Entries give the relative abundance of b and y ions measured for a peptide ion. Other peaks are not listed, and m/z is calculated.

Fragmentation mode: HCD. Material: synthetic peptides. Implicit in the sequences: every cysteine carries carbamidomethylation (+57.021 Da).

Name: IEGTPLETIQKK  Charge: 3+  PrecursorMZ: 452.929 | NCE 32
478.792|999 y8++
746.441|438 y6+
956.578|383 y8+
617.398|249 y5+
859.525|205 y7+
243.134|182 b2+
430.266|129 y7++
403.266|111 y3+
275.208|108 y2+
147.113|100 y1+
516.350|98 y4+
401.203|81 b4+
557.827|80 y10++
622.348|74 y11++
498.256|55 b5+
529.316|55 y9++
611.340|13 b6+
373.724|13 y6++
309.203|12 y5++
300.155|12 b3+

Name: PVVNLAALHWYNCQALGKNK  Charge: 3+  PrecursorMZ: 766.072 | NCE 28
1050.544|999 y18++
197.128|806 b2+
1001.010|555 y17++
887.446|425 y15++
296.197|214 b3+
943.988|179 y16++
1100.078|169 y19++
851.928|149 y14++
261.156|135 y2+
759.867|133 y12++
410.240|130 b4+
1195.589|130 y10+
446.272|124 y4+
1032.526|107 y9+
523.324|96 b5+
691.338|95 y11++
1381.668|90 y11+
458.274|84 b9++
559.356|81 y5+
816.409|69 y13++
630.393|62 y6+
551.314|59 b10++
665.398|57 b7+
869.430|54 b15++
594.361|54 b6+
915.541|54 b9+
918.483|52 y8+
778.482|46 b8+
147.113|42 y1+
1518.727|34 y12+
1075.552|34 b19++
833.912|20 b14++
389.251|20 y3+
769.882|17 b13++
758.452|15 y7+
632.846|14 b11++

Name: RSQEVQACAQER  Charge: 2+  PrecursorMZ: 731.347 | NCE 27
175.119|999 y1+
1287.575|929 b11+
501.242|631 b4+
961.452|505 y8+
1305.585|448 y11+
799.406|288 b7+
959.436|255 b8+
1158.532|213 b10+
728.369|210 b6+
600.310|182 b5+
1030.474|174 b9+
244.140|169 b2+

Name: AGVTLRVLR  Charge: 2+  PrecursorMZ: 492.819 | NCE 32
175.119|999 y1+
810.520|509 b8+
697.436|225 b7+
228.134|200 b3+
387.271|174 y3+
598.367|153 b6+
329.182|137 b4+
457.301|126 y8++
428.790|102 y7++
379.256|93 y6++
129.066|88 b2+
288.203|83 y2+
328.732|56 y5++
757.504|54 y6+
656.457|33 y5+
272.190|23 y4++
442.266|22 b5+
405.763|20 b8++
299.687|20 b6++

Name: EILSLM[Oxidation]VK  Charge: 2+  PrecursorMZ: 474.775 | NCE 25
593.333|999 y5+
706.417|744 y6+
353.712|405 y6++
506.301|294 y4+
243.134|212 b2+
393.217|191 y3+
246.181|48 y2+
147.113|37 y1+
356.218|20 b3+
297.170|19 y5++
410.254|11 y7++
819.501|9 y7+

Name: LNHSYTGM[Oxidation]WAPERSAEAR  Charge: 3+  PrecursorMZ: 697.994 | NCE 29
864.394|999 y15++
820.878|534 y14++
246.156|462 y2+
660.312|460 y11++
688.822|404 y12++
739.346|306 y13++
932.923|242 y16++
365.193|240 b3+
923.912|142 b16++
175.119|133 y1+
228.134|75 b2+
452.225|72 b4+
615.289|63 b5+
586.794|54 y10++
458.236|50 y8++
823.873|50 b14++

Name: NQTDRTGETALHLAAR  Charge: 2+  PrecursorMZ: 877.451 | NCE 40
1187.565|999 b11+
175.119|936 y1+
648.363|567 y12++
1038.569|473 y10+
1139.617|430 y11+
1074.481|417 b10+
243.109|410 b2+
852.505|350 y8+
662.816|345 b12++
430.277|316 y4+
317.193|309 y3+
567.336|281 y5+
902.396|177 b8+
615.284|168 b5+
751.457|164 y7+
680.420|163 y6+
246.156|158 y2+
719.358|132 b13++
981.548|128 y9+
502.226|111 b9++
537.744|98 b10++
1003.444|74 b9+
344.156|71 b3+
754.876|67 b14++
1324.624|59 b12+
756.400|50 y14++